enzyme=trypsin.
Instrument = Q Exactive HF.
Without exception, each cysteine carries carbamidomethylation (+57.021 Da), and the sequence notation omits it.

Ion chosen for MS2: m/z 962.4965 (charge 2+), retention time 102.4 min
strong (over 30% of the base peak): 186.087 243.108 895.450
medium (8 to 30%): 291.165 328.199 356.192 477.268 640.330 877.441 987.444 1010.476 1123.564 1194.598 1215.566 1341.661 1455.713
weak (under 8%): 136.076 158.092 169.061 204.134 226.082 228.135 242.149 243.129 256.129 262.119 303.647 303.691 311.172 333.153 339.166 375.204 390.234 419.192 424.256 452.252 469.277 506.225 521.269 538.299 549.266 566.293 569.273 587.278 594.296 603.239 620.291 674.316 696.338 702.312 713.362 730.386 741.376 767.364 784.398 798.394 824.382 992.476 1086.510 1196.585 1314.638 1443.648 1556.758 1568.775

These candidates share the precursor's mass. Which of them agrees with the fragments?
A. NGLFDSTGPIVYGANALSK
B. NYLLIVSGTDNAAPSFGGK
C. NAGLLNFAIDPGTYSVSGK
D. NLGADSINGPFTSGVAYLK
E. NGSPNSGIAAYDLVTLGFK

C: NAGLLNFAIDPGTYSVSGK.

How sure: very strong
Assigned peaks: y9 895.45, b3 243.11, b2 186.09, y10 1010.48, b4 356.19, y12 1194.60, y5 477.27, y11 1123.56, y3 291.17, y13 1341.66, y14 1455.71, y9-18 877.44, a4 328.20, y6 640.33, b7-17 713.36, b6-17 566.29, b4-17 339.17, internal LN 228.14, internal AGL 242.15, internal NFA 333.15, b2-17 169.06, y4 390.23, b5 469.28, internal PGTYS 506.23, b7 730.39, internal PGT 256.13, y8 798.39, b8-17 784.40, a2 158.09, b3-17 226.08, y2 204.13, b5-17 452.25, internal PGTY 419.19, imm. Y 136.08, internal NF 262.12, y7 741.38, internal LNF 375.20, y10-18 992.48